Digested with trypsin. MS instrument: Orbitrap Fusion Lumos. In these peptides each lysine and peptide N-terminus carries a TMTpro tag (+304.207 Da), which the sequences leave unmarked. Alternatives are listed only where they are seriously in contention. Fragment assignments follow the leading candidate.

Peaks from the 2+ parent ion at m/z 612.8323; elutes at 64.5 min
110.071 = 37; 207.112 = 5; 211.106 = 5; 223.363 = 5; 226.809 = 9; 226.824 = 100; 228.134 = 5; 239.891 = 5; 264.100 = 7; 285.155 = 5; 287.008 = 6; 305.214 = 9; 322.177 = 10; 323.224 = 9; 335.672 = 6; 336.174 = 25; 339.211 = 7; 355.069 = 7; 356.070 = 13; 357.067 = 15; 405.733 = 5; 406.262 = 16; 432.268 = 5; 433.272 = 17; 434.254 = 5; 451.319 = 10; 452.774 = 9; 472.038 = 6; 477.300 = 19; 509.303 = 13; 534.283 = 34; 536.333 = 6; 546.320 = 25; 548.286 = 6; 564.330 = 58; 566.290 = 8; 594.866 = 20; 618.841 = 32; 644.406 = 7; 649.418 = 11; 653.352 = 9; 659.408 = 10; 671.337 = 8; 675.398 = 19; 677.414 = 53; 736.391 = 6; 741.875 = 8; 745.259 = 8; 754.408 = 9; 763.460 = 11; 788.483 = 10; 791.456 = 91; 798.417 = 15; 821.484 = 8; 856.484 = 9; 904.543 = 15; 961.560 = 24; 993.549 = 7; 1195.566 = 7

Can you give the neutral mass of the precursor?
In daltons, 1223.650, from (m/z − 1.00728) × 2.

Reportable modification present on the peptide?
No.

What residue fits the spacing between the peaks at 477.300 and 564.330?
The two peaks differ by 87.030; this matches serine (S), residue mass 87.032.

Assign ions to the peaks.
264.100  y2
406.262  b1
477.300  b2
564.330  b3
677.414  b4
791.456  b5
904.543  b6
961.560  b7
546.320  b3-H2O
659.408  b4-H2O
536.333  a3
649.418  a4
763.460  a5
285.155  NLG internal
305.214  tag ion

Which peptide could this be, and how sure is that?
TASINLGMN
Confidence in the match: secure
Other candidates: none

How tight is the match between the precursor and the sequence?
The calculated m/z equals 612.8325; accordingly, the error equals -0.3 ppm.

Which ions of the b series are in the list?
b1, b2, b3, b4, b5, b6 and b7.